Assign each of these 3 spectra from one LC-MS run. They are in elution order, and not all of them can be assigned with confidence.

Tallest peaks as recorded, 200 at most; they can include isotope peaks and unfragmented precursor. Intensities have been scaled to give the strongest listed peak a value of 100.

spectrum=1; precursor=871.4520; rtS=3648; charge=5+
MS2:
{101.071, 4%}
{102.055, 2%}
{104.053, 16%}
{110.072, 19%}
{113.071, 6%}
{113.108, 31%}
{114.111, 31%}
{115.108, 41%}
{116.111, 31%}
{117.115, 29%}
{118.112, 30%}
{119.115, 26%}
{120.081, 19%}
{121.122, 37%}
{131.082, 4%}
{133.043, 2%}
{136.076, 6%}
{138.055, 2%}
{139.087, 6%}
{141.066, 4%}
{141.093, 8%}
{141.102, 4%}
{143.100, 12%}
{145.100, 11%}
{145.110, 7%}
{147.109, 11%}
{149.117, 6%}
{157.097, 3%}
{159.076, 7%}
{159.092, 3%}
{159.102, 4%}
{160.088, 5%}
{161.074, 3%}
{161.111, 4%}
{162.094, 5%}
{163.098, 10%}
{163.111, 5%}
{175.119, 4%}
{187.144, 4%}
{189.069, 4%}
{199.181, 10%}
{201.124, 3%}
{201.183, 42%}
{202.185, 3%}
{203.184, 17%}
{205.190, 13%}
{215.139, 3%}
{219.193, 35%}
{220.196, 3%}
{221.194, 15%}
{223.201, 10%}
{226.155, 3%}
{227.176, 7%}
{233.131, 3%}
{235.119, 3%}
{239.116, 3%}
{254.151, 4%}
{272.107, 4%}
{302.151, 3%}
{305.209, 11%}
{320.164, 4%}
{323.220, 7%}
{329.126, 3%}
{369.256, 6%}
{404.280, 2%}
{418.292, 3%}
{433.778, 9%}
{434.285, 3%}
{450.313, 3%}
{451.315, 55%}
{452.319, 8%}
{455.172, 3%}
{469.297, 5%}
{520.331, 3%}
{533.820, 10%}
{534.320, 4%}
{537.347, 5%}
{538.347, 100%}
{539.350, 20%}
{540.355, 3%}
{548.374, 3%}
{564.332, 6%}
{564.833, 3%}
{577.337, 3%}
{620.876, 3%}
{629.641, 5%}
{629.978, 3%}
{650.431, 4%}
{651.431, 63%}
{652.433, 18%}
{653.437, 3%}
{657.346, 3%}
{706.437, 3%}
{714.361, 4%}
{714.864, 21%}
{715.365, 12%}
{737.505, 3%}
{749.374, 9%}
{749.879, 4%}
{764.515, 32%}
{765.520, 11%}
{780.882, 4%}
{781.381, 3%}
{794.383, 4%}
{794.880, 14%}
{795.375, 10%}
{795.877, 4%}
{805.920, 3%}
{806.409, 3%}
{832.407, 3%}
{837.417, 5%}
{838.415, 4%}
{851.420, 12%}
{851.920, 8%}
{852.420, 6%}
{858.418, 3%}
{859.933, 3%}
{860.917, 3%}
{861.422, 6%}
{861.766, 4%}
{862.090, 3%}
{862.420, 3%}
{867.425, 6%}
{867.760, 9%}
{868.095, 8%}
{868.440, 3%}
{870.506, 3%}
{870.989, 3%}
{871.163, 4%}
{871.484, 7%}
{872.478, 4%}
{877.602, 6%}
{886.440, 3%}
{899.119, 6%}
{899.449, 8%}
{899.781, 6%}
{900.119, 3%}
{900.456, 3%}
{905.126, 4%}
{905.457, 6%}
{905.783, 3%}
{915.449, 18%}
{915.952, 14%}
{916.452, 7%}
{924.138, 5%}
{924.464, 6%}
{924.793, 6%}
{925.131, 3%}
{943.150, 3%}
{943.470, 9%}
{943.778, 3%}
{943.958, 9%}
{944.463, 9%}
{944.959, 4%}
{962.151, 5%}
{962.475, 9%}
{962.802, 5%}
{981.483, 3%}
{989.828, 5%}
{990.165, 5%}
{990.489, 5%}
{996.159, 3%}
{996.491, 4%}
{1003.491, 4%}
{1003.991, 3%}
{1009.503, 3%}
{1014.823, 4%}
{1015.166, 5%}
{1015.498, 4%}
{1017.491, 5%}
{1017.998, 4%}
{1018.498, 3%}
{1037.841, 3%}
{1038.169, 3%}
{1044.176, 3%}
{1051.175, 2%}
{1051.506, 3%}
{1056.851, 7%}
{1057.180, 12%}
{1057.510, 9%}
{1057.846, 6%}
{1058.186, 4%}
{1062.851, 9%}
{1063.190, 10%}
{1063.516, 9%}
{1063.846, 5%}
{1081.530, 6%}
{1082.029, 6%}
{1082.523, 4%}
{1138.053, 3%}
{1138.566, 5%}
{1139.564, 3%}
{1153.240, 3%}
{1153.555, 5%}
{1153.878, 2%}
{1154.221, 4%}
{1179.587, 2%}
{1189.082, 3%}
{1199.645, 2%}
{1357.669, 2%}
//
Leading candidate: [iTRAQ8plex]-K[iTRAQ8plex]EAESC[Carbamidomethyl]DC[Carbamidomethyl]LQGFQLTHSLGGGTGSGMGTLLISK[iTRAQ8plex] as its M+1 isotope - 0.50 or [iTRAQ8plex]-K[iTRAQ8plex]EAESC[Carbamidomethyl]DC[Carbamidomethyl]LQGFQLTHSLGGGTGSGMGTLLLSK[iTRAQ8plex] as its M+1 isotope - 0.50
Measured neutral mass: 4352.224 Da (M+1 peak)
Peak identities, taking the likeliest candidate: 451.32: y1 | 538.35: y2 | 651.43: y3 | 764.52: y4 | 877.60: y5 | 737.51: b1 | 369.26: b1^2+ | 433.78: b2^2+ | 469.30: b3^2+ | 533.82: b4^2+ | 577.34: b5^2+ | 657.35: b6^2+ | 714.86: b7^2+ | 794.88: b8^2+ | 851.42: b9^2+ | 915.45: b10^2+ | 943.96: b11^2+ | 1017.49: b12^2+ | 1081.53: b13^2+ | 1138.05: b14^2+ | 867.43: b17^3+ | 905.13: b18^3+ | 924.14: b19^3+ | 943.15: b20^3+ | 962.15: b21^3+ | 1014.82: b23^3+ | 1062.85: b25^3+ | 434.29: y1-NH3 | 520.33: y2-H2O | 1179.59: b15-H2O^2+ | 131.08: internal-GT-CO | 141.07: internal-GT-H2O | 159.08: internal-GT | 161.07: internal-GM-CO | 187.14: internal-LT-CO | 189.07: internal-GM | 199.18: internal-LL-CO | 201.12: internal-SL | 215.14: internal-LT | 227.18: internal-LL | 101.07: Q immonium | 102.06: E immonium | 104.05: M immonium | 110.07: H immonium | 133.04: C(cam) immonium | 305.21: intact tag | 113.11: reporter | 114.11: reporter | 115.11: reporter | 116.11: reporter | 117.12: reporter | 118.11: reporter | 119.12: reporter | 121.12: reporter | 452.32: y1 M+1 | 534.32: b4^2+ M+1 | 539.35: y2 M+1 | 540.36: y2 M+2 | 652.43: y3 M+1 | 653.44: y3 M+2 | 715.37: b7^2+ M+1 | 765.52: y4 M+1 | 795.38: b8^2+ M+1 | 795.88: b8^2+ M+2 | 851.92: b9^2+ M+1 | 852.42: b9^2+ M+2 | 867.76: b17^3+ M+1 | 868.10: b17^3+ M+2 | 905.46: b18^3+ M+1 | 915.95: b10^2+ M+1 | 916.45: b10^2+ M+2 | 924.46: b19^3+ M+1 | 924.79: b19^3+ M+2 | 925.13: b19^3+ M+3 | 944.46: b11^2+ M+1 | 944.96: b11^2+ M+2 | 1015.17: b23^3+ M+1 | 1015.50: b23^3+ M+2 | 1018.00: b12^2+ M+1 | 1018.50: b12^2+ M+2 | 1063.19: b25^3+ M+1 | 1063.52: b25^3+ M+2 | 1063.85: b25^3+ M+3 | 1082.03: b13^2+ M+1 | 1082.52: b13^2+ M+2

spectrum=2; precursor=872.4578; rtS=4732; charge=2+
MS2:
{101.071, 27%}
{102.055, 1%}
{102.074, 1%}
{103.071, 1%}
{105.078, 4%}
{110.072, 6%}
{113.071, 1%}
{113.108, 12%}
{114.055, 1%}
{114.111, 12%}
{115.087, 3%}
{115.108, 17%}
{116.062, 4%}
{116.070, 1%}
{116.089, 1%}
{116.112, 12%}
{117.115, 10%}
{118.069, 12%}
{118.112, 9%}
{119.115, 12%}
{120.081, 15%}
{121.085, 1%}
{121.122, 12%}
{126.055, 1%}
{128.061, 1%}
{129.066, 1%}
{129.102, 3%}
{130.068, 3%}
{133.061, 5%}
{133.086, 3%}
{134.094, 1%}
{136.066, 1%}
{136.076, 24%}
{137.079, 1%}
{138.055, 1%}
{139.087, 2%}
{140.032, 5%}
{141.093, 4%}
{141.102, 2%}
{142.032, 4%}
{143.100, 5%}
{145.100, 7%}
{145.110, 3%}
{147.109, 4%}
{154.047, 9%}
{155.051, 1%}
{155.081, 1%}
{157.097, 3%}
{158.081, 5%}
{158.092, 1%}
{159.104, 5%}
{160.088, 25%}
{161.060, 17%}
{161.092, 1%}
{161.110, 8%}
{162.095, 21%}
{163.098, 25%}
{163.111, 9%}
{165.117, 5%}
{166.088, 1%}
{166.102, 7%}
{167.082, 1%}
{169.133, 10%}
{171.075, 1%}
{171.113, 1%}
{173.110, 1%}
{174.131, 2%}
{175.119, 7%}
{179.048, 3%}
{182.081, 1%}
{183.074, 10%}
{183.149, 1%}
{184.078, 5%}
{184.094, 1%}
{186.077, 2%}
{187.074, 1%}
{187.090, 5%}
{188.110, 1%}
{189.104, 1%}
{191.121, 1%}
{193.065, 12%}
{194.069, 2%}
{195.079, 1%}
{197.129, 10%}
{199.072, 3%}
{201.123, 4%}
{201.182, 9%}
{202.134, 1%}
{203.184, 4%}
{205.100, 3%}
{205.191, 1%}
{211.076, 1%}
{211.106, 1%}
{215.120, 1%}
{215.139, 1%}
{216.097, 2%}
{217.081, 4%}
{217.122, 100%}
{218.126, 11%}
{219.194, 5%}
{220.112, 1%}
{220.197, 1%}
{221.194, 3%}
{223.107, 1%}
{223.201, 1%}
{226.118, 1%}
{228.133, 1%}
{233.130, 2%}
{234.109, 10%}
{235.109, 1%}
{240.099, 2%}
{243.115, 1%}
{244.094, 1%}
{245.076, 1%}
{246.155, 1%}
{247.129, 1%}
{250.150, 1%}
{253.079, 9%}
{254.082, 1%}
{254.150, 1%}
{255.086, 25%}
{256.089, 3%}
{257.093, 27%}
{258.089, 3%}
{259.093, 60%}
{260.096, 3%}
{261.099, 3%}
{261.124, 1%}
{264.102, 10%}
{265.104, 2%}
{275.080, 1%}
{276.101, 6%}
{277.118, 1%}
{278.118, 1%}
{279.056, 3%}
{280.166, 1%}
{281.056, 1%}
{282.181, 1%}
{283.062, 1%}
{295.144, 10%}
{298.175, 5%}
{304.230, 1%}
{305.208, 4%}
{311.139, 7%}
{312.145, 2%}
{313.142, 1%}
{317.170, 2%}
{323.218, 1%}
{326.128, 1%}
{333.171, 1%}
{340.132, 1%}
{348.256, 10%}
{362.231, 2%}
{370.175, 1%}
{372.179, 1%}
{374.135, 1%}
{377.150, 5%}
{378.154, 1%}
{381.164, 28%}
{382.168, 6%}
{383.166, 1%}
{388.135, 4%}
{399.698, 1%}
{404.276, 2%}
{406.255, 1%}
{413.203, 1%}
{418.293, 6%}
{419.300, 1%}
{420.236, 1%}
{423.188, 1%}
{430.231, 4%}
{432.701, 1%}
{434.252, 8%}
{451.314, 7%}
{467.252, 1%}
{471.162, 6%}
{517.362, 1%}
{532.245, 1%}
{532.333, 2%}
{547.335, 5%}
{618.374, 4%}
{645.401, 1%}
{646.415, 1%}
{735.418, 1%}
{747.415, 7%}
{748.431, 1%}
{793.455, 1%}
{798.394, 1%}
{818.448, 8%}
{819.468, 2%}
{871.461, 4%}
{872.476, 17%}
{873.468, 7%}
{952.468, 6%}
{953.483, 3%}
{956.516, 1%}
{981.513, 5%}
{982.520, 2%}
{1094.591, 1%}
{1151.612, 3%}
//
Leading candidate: [iTRAQ8plex]-EIAEAYLGYPVTN - 0.90
Modified residues: an iTRAQ 8-plex tag on the N-terminus
Precursor error: -1.3 ppm
Explained intensity: 18%
Bond coverage: 12 of 12
Organism: Homo sapiens
Measured neutral mass: 1742.901 Da
Peak identities: 133.06: y1 | 234.11: y2 | 333.17: y3 | 430.23: y4 | 434.25: b1 | 547.34: b2 | 618.37: b3 | 747.42: b4 | 818.45: b5 | 981.51: b6 | 1094.59: b7 | 1151.61: b8 | 216.10: y2-H2O | 217.08: y2-NH3 | 413.20: y4-NH3 | 406.26: a1 | 102.06: E immonium | 136.08: Y immonium | 113.11: reporter | 114.11: reporter | 115.11: reporter | 116.11: reporter | 117.12: reporter | 118.11: reporter | 119.12: reporter | 121.12: reporter | 137.08: Y immonium M+1 | 235.11: y2 M+1 | 982.52: b6 M+1

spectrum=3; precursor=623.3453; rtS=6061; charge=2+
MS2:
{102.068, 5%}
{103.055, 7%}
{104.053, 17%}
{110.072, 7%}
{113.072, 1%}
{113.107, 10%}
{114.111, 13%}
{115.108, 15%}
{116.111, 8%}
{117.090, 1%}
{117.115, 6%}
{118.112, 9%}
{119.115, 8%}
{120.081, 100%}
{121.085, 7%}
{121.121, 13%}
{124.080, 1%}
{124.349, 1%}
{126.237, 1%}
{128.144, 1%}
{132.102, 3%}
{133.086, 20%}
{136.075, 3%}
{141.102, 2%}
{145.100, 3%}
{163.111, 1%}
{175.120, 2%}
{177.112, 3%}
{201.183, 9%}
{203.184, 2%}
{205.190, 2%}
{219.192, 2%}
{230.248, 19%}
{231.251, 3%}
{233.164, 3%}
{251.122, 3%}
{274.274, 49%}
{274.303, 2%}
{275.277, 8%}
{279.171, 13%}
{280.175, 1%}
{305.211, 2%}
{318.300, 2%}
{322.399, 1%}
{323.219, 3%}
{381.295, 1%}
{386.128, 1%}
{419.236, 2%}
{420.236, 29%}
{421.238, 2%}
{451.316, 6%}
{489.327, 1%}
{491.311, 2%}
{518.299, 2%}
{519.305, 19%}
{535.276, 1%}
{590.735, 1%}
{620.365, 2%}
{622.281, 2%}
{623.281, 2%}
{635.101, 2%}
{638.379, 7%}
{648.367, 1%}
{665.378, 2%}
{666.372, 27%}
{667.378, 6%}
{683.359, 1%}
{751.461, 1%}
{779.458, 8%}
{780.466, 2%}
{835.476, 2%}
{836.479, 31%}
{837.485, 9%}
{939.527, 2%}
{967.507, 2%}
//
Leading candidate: [iTRAQ8plex]-DVFLGMFL - 0.99
Modified residues: an iTRAQ 8-plex tag on the N-terminus
Precursor error: -1.7 ppm
Explained intensity: 47%
Bond coverage: 7 of 7
Organism: Homo sapiens
Measured neutral mass: 1244.676 Da
Peak identities: 132.10: y1 | 279.17: y2 | 420.24: b1 | 519.31: b2 | 666.37: b3 | 779.46: b4 | 836.48: b5 | 967.51: b6 | 648.37: b3-H2O | 491.31: a2 | 638.38: a3 | 751.46: a4 | 939.53: a6 | 104.05: M immonium | 305.21: intact tag | 113.11: reporter | 114.11: reporter | 115.11: reporter | 116.11: reporter | 117.12: reporter | 118.11: reporter | 119.12: reporter | 121.12: reporter | 280.18: y2 M+1 | 421.24: b1 M+1 | 667.38: b3 M+1 | 780.47: b4 M+1 | 837.49: b5 M+1

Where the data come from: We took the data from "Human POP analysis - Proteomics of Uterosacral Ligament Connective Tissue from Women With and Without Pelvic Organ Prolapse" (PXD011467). The biological material was derived from Homo sapiens. Recorded for this sample: material: uterosacral ligament connective tissue. Peptides were generated by digestion with trypsin. The data come from Q Exactive.